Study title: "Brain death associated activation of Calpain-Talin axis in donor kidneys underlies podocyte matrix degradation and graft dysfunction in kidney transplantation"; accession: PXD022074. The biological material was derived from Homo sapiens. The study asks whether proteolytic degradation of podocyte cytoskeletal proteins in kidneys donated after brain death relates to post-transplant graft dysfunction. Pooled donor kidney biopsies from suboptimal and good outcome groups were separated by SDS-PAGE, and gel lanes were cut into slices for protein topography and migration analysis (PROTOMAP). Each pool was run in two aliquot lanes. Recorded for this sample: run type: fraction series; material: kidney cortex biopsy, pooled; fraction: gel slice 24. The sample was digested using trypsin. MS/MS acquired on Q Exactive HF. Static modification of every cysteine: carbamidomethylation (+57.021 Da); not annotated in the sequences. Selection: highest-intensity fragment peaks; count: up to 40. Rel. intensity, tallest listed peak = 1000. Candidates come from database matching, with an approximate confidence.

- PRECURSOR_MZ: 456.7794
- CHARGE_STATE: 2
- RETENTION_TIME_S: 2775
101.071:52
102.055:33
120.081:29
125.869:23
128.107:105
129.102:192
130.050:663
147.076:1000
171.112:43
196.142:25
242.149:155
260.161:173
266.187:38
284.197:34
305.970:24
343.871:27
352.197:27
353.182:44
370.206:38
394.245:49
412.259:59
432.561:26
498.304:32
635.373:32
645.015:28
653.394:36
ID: [+42.0106]-LKQIGALQ, 85%; else anything else, 15%
Molecular formula: C41H73N11O12 | Mass error: +0.3 ppm | Intensity explained: 82% | Bonds covered: 4 of 7 | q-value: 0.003 | Taxon: Homo sapiens
Peak identities:
147.08: y1
260.16: y2
284.20: b2
412.26: b3
653.39: b6
130.05: y1-NH3
242.15: y2-H2O
370.21: y4-H2O
266.19: b2-H2O
394.25: b3-H2O
128.11: a1
171.11: int(IG)
101.07: imm Q